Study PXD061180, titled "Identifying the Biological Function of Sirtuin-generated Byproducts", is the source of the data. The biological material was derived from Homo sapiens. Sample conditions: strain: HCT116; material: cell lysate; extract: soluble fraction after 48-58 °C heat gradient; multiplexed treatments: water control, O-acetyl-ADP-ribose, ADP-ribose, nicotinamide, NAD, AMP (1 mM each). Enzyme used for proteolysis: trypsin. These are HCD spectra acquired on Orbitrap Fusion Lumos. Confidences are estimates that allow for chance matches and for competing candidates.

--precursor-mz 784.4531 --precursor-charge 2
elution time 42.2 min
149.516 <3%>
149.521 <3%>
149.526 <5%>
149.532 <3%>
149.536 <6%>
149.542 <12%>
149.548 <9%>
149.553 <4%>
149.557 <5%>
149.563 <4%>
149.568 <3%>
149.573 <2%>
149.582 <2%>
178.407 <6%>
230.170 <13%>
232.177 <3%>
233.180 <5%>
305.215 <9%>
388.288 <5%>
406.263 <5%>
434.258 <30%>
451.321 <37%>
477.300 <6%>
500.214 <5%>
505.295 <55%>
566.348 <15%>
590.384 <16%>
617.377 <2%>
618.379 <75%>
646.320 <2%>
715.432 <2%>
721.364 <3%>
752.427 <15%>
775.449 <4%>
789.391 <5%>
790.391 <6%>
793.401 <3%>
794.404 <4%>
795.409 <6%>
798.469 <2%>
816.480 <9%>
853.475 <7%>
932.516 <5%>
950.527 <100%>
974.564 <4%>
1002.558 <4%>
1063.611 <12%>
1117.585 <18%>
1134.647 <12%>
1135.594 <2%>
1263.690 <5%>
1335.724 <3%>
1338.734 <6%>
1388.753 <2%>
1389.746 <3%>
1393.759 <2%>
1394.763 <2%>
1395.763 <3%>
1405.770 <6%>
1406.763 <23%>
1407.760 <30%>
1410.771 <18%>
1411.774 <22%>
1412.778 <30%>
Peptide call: [+304.2071]-EALPTWDK[+304.2071] (near certain, 99%)
PTMs: a TMTpro tag on the N-terminus and a TMTpro tag on K8
Formula: C60[13C]14H116N12[15N]4O20
Theoretical neutral mass: 1566.8903 Da
Share of listed intensity explained: 62%
Backbone bonds with an ion: 7 of 7
Precursor neutral mass: 1566.892 Da
Stretches of unproven order: none
Peak assignments: 950.527 = y5 | 618.379 = b3 | 505.295 = b2 | 451.321 = y1 | 434.258 = b1 | 1117.585 = b7 | 590.384 = a3 | 752.427 = y3 | 566.348 = y2 | 1134.647 = y7 | 1063.611 = y6 | 816.480 = b5 | 305.215 = intact tag | 853.475 = y4 | 477.300 = a2 | 932.516 = y5-H2O | 406.263 = a1 | 500.214 = int. PTWD | 775.449 = precursor-H2O^2+ | 1002.558 = b6 | 974.564 = a6 | 715.432 = b4 | 798.469 = b5-H2O